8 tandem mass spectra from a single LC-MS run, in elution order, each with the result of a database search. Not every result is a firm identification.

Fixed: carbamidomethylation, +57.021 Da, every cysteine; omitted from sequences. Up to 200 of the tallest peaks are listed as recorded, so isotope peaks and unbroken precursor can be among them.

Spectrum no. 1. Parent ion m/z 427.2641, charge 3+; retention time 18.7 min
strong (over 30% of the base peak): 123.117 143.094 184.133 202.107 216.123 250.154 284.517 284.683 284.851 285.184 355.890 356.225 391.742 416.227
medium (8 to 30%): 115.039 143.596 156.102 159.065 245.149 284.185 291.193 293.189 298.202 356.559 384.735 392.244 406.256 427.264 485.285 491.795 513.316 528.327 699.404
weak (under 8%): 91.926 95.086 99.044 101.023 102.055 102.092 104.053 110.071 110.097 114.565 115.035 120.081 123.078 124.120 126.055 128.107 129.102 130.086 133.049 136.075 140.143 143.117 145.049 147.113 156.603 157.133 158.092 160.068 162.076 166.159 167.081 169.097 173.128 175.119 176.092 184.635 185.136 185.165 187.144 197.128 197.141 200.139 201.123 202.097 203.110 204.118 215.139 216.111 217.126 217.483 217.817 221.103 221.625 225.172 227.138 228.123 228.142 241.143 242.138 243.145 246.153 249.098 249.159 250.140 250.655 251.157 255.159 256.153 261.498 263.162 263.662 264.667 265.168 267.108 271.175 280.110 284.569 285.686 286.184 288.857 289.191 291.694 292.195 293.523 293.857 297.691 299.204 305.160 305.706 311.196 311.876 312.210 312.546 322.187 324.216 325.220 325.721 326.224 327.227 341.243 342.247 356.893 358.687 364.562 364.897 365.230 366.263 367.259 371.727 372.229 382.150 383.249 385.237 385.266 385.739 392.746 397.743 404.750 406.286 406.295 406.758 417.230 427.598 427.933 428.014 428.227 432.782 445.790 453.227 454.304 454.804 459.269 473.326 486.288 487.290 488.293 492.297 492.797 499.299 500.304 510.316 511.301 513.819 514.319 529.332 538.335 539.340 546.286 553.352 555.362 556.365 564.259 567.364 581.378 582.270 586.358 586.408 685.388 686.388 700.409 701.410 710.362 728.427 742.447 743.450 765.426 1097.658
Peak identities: no assignments
Match: unknown

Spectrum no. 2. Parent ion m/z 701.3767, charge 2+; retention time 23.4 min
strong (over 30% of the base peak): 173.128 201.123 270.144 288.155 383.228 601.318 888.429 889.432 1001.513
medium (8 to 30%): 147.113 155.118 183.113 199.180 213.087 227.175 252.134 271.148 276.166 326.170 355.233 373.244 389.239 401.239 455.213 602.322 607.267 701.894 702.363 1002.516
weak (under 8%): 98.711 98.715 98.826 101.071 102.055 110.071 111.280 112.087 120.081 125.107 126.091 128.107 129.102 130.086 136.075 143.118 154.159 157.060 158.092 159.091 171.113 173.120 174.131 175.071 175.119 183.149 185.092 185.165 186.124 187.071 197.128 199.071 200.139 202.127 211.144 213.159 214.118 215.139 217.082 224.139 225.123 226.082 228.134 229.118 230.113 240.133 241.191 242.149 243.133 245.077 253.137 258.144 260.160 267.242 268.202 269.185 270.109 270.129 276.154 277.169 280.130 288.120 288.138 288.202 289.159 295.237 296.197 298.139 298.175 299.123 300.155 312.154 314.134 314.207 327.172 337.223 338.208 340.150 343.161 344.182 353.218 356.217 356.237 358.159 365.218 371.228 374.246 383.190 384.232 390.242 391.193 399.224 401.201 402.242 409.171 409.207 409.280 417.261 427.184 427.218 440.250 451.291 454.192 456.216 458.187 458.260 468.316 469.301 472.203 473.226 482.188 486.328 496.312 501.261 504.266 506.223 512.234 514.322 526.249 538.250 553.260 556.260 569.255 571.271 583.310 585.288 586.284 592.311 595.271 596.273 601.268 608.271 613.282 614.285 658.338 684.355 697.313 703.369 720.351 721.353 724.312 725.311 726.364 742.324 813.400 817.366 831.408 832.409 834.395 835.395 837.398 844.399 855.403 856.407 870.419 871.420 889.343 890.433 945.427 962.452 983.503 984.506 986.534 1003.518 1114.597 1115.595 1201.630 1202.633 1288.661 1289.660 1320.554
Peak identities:
175.119 y1+
288.202 y2+
888.429 y7+
1001.513 y8+
501.261 y8++
1114.597 y9+
1201.630 y10+
601.318 y10++
1288.661 y11+
201.123 b2+
288.155 b3+
401.239 b4+
514.322 b5+
158.092 y1-NH3+
870.419 y7-H2O+
983.503 y8-H2O+
592.311 y10-H2O++
183.113 b2-H2O+
270.144 b3-H2O+
383.228 b4-H2O+
496.312 b5-H2O+
173.128 a2+
260.160 a3+
373.244 a4+
486.328 a5+
157.060 internal SS-H2O
175.071 internal SS
199.180 internal LI-CO
200.139 internal IN-CO
215.139 internal IE-CO
217.082 internal ED-CO
225.123 internal IE-H2O
227.175 internal LI
228.134 internal IN
229.118 internal DI
243.133 internal IE
245.077 internal ED
296.197 internal SLI-H2O
314.207 internal SLI
338.208 internal LIE-H2O
340.150 internal EDI-H2O
356.217 internal LIE
358.159 internal EDI
469.301 internal LIEI
472.203 internal INED
102.055 immonium E
112.087 immonium R-NH3
174.131 a2+ 13C
202.127 b2+ 13C
271.148 b3-H2O+ 13C
289.159 b3+ 13C
374.246 a4+ 13C
384.232 b4-H2O+ 13C
402.242 b4+ 13C
871.420 y7-H2O+ 13C
889.432 y7+ 13C
890.433 y7+ 13C2
984.506 y8-H2O+ 13C
1002.516 y8+ 13C
1003.518 y8+ 13C2
1115.595 y9+ 13C
1202.633 y10+ 13C
1289.660 y11+ 13C
Match: LSSLIEINEDIR
Match confidence: 0.30
Not ruled out: none in contention

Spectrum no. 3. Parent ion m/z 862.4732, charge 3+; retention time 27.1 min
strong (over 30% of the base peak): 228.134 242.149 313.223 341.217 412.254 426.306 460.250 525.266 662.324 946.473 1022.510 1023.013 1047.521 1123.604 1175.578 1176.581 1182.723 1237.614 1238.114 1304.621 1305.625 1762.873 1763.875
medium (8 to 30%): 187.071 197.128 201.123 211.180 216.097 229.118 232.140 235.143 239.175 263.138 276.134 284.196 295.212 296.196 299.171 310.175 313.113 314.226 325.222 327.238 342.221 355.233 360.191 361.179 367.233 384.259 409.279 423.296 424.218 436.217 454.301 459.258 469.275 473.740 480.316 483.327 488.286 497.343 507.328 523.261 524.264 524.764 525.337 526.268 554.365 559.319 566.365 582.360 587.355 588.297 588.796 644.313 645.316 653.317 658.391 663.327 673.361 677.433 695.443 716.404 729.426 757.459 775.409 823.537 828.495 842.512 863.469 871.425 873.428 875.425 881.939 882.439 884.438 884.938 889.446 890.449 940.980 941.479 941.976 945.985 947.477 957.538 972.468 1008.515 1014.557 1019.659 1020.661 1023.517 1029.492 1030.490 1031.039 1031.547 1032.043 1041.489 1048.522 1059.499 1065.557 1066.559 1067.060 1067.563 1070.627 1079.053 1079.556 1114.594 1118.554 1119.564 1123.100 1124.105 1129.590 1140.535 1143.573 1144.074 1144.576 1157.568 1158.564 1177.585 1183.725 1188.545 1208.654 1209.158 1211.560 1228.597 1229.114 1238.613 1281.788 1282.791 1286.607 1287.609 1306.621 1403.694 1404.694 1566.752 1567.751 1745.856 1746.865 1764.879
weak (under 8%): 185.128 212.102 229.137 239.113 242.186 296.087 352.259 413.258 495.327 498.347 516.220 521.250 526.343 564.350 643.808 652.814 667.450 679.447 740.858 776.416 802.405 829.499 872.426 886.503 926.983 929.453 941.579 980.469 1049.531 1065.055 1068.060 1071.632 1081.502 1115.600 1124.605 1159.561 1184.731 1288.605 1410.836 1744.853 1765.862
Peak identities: no assignments
Match: unidentified

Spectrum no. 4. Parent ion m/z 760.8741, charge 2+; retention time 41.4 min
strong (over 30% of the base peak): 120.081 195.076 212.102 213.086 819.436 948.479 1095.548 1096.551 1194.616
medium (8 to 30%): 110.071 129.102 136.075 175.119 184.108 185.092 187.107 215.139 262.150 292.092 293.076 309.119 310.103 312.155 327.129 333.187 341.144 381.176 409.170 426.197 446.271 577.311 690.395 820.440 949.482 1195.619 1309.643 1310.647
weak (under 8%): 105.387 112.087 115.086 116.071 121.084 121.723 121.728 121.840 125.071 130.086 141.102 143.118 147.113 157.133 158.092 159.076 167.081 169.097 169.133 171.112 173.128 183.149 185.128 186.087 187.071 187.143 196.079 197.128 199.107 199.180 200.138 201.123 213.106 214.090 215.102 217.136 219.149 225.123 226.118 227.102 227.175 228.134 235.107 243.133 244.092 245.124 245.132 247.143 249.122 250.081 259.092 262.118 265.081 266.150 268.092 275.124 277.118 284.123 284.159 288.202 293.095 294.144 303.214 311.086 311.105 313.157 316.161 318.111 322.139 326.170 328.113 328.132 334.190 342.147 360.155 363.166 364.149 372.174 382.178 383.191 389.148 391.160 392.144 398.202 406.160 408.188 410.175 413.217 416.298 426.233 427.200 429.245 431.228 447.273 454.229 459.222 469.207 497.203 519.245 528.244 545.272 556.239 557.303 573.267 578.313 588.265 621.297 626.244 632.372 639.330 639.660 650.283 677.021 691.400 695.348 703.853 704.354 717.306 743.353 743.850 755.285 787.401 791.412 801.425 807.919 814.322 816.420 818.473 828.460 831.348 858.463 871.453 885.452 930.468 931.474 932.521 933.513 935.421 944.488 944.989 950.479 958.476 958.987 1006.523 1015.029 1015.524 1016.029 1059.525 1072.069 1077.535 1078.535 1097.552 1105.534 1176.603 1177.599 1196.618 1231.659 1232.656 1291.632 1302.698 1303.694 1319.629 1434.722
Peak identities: no assignments
Match: unknown

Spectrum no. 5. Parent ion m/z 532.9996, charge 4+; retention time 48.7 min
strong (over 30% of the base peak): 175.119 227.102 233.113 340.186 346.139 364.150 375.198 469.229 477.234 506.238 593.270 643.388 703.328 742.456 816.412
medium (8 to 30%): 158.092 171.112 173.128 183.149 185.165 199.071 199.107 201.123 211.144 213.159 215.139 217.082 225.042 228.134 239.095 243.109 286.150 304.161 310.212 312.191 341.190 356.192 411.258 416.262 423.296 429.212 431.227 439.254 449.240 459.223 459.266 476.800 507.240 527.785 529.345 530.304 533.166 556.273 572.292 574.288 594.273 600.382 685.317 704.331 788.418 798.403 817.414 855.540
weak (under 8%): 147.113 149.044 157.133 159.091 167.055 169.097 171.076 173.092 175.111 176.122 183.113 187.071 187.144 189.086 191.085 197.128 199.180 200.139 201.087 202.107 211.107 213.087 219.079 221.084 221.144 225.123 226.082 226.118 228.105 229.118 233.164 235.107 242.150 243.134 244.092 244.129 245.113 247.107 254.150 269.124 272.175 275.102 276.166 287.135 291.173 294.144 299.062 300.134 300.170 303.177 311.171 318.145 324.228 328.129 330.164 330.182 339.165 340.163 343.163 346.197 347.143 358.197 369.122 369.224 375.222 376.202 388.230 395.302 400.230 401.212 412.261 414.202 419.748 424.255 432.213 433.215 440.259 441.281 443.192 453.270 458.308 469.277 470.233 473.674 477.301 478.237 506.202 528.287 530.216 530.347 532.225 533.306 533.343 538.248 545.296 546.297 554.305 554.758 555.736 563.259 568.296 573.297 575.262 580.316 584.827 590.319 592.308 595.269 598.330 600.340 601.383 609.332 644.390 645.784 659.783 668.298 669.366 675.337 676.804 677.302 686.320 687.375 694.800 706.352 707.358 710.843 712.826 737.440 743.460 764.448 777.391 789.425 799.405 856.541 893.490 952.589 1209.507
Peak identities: no assignments
Match: no confident match

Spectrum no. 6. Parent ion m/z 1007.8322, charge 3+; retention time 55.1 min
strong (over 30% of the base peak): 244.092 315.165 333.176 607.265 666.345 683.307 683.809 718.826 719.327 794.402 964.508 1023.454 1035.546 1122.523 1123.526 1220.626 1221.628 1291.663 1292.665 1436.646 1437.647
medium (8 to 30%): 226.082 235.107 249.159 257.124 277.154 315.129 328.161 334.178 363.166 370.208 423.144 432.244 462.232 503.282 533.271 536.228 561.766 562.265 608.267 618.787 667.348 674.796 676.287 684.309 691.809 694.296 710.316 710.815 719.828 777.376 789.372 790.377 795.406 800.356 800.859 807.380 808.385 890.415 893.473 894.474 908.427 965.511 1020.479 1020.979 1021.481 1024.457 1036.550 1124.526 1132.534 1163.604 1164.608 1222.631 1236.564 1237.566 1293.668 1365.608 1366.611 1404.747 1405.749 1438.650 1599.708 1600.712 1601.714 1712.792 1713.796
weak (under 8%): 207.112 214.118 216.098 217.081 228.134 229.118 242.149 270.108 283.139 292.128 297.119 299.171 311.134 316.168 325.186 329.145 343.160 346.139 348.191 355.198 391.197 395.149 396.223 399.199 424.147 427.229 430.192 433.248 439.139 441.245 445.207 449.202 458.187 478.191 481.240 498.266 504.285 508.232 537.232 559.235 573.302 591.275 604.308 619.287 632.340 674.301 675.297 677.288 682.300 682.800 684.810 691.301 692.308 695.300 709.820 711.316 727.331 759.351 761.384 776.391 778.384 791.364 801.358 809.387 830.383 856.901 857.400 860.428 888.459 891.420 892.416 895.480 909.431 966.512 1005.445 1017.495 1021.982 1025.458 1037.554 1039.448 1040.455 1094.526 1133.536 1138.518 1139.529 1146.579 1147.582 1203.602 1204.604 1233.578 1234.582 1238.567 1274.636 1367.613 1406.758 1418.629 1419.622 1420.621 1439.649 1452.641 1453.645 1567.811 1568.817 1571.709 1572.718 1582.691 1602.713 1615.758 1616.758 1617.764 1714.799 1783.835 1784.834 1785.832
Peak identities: no assignments
Match: unidentified

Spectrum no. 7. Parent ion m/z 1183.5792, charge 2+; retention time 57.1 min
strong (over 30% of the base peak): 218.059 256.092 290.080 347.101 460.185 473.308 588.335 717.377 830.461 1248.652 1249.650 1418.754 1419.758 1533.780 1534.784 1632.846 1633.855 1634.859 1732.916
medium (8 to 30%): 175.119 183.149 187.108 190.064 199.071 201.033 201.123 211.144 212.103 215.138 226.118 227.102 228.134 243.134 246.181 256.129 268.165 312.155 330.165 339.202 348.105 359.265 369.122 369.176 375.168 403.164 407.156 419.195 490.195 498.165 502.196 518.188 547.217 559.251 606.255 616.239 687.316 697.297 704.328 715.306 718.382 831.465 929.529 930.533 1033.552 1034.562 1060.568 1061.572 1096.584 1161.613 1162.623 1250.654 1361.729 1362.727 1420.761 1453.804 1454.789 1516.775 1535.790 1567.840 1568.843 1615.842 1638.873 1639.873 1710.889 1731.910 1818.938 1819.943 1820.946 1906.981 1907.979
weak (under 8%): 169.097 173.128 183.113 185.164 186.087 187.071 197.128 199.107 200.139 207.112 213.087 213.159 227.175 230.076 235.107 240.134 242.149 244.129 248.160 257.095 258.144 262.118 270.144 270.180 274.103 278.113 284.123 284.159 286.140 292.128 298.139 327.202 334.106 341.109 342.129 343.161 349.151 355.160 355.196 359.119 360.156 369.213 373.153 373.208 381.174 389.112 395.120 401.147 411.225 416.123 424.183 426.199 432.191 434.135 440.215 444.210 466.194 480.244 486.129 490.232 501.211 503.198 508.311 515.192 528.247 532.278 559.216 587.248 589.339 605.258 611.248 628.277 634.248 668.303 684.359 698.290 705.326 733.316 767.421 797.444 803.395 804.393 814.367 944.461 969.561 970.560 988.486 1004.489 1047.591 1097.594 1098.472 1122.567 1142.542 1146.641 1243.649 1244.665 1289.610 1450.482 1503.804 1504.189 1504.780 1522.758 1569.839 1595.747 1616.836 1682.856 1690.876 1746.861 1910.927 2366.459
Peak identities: no assignments
Match: none found

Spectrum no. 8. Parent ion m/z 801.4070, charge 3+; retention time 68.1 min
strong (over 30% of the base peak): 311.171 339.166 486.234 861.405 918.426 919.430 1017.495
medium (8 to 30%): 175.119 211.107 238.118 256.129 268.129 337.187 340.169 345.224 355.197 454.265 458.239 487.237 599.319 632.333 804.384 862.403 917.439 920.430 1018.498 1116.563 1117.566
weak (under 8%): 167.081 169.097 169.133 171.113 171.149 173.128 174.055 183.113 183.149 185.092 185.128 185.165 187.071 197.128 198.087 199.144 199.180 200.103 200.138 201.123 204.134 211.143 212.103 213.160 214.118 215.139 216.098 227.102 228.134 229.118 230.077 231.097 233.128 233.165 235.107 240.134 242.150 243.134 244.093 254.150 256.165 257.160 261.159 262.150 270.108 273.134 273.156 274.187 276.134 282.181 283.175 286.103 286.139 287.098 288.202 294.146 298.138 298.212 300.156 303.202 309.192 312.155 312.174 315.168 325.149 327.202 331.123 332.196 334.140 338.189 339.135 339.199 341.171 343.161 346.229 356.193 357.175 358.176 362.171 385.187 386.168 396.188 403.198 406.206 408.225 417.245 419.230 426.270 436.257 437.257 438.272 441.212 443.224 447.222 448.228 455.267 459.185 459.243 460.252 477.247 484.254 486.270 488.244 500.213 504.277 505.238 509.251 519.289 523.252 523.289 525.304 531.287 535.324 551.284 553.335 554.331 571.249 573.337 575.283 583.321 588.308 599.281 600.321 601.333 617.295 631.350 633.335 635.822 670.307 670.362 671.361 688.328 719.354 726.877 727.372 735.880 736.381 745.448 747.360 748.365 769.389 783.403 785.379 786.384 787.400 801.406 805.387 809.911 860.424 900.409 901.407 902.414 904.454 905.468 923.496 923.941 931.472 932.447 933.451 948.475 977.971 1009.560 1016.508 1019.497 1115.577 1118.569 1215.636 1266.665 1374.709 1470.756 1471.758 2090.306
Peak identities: no assignments
Match: no reliable match

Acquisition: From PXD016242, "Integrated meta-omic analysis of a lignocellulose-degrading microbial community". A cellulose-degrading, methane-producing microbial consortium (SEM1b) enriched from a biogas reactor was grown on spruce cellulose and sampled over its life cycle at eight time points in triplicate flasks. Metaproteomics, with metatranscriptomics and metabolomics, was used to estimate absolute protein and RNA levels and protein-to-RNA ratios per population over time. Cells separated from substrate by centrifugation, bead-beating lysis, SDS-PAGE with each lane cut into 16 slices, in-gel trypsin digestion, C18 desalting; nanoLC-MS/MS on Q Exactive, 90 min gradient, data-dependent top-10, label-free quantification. The sample: organism: SEM1b microbial consortium (Ruminiclostridium thermocellum, Coprothermobacter proteolyticus, Methanothermobacter thermautotrophicus and others); material: cells from culture; medium: spruce cellulose medium; time: 18 h. Protein cleavage by trypsin. For these measurements the instrument was Q Exactive and fragmentation was done by HCD.